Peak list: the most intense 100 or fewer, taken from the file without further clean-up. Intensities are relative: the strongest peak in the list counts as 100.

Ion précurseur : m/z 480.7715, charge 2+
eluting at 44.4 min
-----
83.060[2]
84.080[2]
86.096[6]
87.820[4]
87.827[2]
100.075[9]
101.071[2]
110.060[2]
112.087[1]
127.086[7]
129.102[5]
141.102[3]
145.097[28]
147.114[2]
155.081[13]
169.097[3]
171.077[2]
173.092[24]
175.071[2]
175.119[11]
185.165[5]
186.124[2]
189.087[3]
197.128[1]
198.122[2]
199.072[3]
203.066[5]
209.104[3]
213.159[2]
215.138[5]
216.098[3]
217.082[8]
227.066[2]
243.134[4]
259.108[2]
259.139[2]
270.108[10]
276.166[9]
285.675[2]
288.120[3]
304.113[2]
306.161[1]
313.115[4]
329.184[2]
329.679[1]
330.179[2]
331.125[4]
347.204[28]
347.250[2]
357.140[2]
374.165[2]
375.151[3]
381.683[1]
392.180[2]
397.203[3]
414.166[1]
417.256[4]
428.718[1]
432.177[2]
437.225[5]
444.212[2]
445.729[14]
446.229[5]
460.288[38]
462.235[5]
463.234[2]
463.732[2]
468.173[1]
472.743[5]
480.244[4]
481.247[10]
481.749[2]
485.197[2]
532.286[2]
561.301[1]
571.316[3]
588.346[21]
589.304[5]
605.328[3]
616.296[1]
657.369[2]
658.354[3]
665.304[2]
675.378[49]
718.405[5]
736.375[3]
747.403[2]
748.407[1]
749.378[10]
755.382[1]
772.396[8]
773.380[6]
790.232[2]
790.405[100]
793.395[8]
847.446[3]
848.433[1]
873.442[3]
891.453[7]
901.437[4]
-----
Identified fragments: y1 +K at 147.114, y5 at 605.328, y6 +I at 718.405, y7 +E at 847.446, b2 +LE at 243.134, b5 +ITN at 571.316, y1-H2O at 129.102, a2 at 215.138, K-NH3 immonium at 84.080, L/I immonium at 86.096
Rank 1: LEITNDKK
Confidence in the match: probable
Theoretical neutral mass: 959.5288 Da
Matched intensity: 6%
Backbone bonds with an ion: 5 of 7
Precursor neutral mass: 959.528 Da
Residues whose order the peaks leave open: T4-N5, D6-K7
Probable second peptide in the scan: ATDSQLATR/2 at m/z 481.75, with b2 at 173.092, y1 at 175.119, y2 at 276.166, b3 at 288.120, y3 at 347.204, b4 at 375.151, y4 at 460.288, y5 at 588.346, b6 at 616.296, y6 at 675.378, y7 at 790.405, y8 at 891.453

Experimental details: Sample details: organism: Saccharomyces cerevisiae. Protease for the digest: trypsin. Fragmentation by HCD.